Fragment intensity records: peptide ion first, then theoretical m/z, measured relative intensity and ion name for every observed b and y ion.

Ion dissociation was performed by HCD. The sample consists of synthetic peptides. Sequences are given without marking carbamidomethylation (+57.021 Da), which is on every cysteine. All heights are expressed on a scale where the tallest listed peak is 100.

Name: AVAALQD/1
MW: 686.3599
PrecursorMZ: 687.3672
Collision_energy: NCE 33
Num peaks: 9
134.045 1 y1+
171.113 19 b2+
242.150 100 b3+
262.103 35 y2+
313.187 82 b4+
375.187 12 y3+
426.271 16 b5+
446.225 2 y4+
554.330 3 b6+

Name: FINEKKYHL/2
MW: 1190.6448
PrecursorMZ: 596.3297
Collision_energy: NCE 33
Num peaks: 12
261.160 35 b2+
269.161 46 y2+
375.203 17 b3+
432.224 23 y3+
466.253 77 y7++
522.795 48 y8++
530.782 34 b8++
560.319 23 y4+
688.414 37 y5+
817.457 24 y6+
923.499 14 b7+
931.500 100 y7+

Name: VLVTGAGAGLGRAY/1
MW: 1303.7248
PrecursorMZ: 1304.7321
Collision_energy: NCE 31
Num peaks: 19
213.160 39 b2+
312.228 15 b3+
409.219 17 y3+
466.241 19 y4+
541.334 21 b6+
579.325 15 y5+
598.356 24 b7+
636.346 19 y6+
669.393 35 b8+
707.383 13 y7+
726.414 51 b9+
764.405 35 y8+
835.442 22 y9+
839.499 27 b10+
892.464 32 y10+
993.511 14 y11+
1052.621 100 b12+
1092.580 15 y12+
1123.658 60 b13+

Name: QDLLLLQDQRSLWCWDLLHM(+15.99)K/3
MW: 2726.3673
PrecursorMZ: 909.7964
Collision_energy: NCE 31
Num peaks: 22
147.113 3 y1+
244.093 69 b2+
294.148 34 y2+
357.177 100 b3+
431.207 37 y3+
470.261 37 b4+
544.291 9 y4+
583.345 13 b5+
657.375 19 y5+
772.402 11 y6+
830.908 2 y12++
894.937 14 y13++
952.451 11 y14++
958.482 11 y7+
1016.480 21 y15++
1073.022 32 y16++
1118.512 11 y8+
1129.564 23 y17++
1186.106 10 y18++
1242.648 5 y19++
1304.591 6 y9+
1423.790 3 b12+

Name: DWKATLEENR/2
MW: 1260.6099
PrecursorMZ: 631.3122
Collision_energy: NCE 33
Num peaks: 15
175.119 12 y1+
289.162 8 y2+
302.114 13 b2+
418.204 9 y3+
430.208 3 b3+
480.759 39 y8++
501.246 16 b4+
547.247 13 y4+
573.799 17 y9++
602.293 3 b5+
660.331 17 y5+
715.377 1 b6+
761.379 55 y6+
832.416 100 y7+
960.511 23 y8+

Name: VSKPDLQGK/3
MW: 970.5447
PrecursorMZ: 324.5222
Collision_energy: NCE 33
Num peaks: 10
147.113 13 y1+
187.108 4 b2+
204.134 23 y2+
329.182 18 y6++
332.193 26 y3+
384.716 1 b7++
445.277 35 y4+
527.282 2 b5+
560.304 24 y5+
657.357 100 y6+

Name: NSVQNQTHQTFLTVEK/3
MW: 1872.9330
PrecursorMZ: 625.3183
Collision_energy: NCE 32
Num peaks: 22
147.113 54 y1+
202.082 100 b2+
276.155 74 y2+
301.151 52 b3+
375.224 43 y3+
476.271 57 y4+
551.798 22 y9++
569.765 4 b10++
589.356 28 y5+
602.322 26 y10++
666.351 17 y11++
723.373 89 y12++
736.424 28 y6+
787.402 61 y13++
836.936 67 y14++
880.452 20 y15++
965.530 39 y8+
1037.476 2 b9+
1102.589 30 y9+
1203.637 22 y10+
1331.695 7 y11+
1445.738 7 y12+

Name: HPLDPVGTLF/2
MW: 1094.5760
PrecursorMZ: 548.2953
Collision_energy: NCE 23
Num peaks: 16
166.086 42 y1+
235.119 3 b2+
279.170 39 y2+
330.179 4 b6++
358.690 2 b7++
380.218 2 y3+
409.214 36 b8++
437.239 5 y4+
463.230 6 b4+
465.756 11 b9++
560.283 2 b5+
633.361 3 y6+
659.351 19 b6+
716.373 13 b7+
817.420 100 b8+
930.504 53 b9+

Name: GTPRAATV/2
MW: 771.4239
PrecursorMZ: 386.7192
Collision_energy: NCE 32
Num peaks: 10
118.086 23 y1+
159.076 15 b2+
219.134 11 y2+
307.685 4 y6++
412.230 3 b4+
483.267 3 b5+
517.309 4 y5+
554.305 11 b6+
614.362 100 y6+
655.352 9 b7+

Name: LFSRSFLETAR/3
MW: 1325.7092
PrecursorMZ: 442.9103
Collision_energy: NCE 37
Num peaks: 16
175.119 56 y1+
246.156 13 y2+
261.160 4 b2+
347.204 42 y3+
476.246 40 y4+
490.270 3 y8++
490.764 1 b8++
504.293 6 b4+
533.786 88 y9++
589.330 26 y5+
591.325 13 b5+
607.320 100 y10++
736.399 12 y6+
738.393 17 b6+
823.431 37 y7+
851.477 1 b7+